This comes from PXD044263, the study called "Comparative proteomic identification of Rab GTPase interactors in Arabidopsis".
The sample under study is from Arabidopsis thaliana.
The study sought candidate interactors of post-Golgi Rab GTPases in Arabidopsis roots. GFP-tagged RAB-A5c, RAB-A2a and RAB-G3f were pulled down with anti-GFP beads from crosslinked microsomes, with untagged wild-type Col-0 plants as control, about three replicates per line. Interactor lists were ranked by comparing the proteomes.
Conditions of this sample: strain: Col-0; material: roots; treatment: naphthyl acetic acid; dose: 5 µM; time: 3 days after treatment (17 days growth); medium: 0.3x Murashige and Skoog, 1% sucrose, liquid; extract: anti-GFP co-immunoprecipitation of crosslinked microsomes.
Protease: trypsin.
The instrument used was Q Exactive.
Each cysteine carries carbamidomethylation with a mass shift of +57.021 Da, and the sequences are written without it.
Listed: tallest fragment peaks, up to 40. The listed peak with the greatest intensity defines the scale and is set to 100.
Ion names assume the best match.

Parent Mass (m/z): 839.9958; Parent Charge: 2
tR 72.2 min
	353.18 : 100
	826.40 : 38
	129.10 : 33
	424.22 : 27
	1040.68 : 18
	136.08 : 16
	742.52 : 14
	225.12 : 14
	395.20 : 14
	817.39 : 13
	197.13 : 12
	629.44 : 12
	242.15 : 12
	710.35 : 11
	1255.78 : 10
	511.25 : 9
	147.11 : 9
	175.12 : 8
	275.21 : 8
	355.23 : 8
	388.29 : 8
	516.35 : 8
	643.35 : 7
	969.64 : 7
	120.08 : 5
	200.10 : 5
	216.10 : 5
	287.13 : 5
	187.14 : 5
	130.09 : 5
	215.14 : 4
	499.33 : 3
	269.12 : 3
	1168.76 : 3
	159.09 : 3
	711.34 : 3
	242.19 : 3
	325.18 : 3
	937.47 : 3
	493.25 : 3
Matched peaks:
y1 +K: 147.11
y2 +K: 275.21
y3 +L: 388.29
y9: 969.64
b7: 710.35
y1-H2O: 129.10
y1-NH3: 130.09
Candidate sequences:
* SHDLISGGSVPKLLKK	good, 90%
Calculated mass: 1677.9778 Da; Precursor mass error: -0.4 ppm; Explained intensity: 17%; Bonds covered: 4 of 15; Precursor neutral mass: 1677.977 Da